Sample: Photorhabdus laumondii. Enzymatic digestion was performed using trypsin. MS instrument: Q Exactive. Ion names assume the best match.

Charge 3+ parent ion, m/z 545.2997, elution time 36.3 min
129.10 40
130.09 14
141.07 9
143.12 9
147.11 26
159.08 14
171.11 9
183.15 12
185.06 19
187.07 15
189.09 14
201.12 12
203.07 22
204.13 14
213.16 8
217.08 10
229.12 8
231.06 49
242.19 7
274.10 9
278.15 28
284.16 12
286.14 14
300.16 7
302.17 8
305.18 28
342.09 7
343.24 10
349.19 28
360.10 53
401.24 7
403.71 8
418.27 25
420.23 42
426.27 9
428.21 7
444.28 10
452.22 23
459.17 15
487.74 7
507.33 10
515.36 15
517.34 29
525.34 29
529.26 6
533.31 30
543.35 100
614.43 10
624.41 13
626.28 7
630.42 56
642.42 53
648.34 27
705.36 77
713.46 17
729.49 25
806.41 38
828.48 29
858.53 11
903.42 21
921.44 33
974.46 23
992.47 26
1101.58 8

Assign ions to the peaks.
147.11: y1 +K
278.15: y2 +M
349.19: y3 +A
420.23: y4 +A
533.31: y5 +I
648.34: y6 +D
705.36: y7 +G
806.41: y8 +T
403.71: y8++
921.44: y9 +D
992.47: y10 +A
242.19: b2 +KL
343.24: b3 +T
444.28: b4 +T
543.35: b5 +V
642.42: b6 +V
713.46: b7 +A
828.48: b8 +D
1101.58: b11 +TGD
129.10: y1-H2O
130.09: y1-NH3
903.42: y9-H2O
452.22: y9-H2O++
974.46: y10-H2O
487.74: y10-H2O++
426.27: b4-H2O
525.34: b5-H2O
624.41: b6-H2O
515.36: a5
614.43: a6
141.07: int TG-H2O
143.12: int VA-CO
159.08: int TG
171.11: int VA
187.07: int AD
189.09: int DT-CO
201.12: int TV
217.08: int DT
229.12: int DI
274.10: int DTG
284.16: int TTV-H2O
286.14: int VAD
300.16: int DIA
302.17: int TTV
401.24: int TTVV

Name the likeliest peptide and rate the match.
- KLTTVVADTGDIAAMK: very high
Looks chimeric with: DDEVIVLTGK/2 at m/z 544.80, with y2 204.13, b2 231.06, y3 305.18, b3 360.10, y4 418.27, b4 459.17, y5 517.34, y6 630.42, y7 729.49, y8 858.53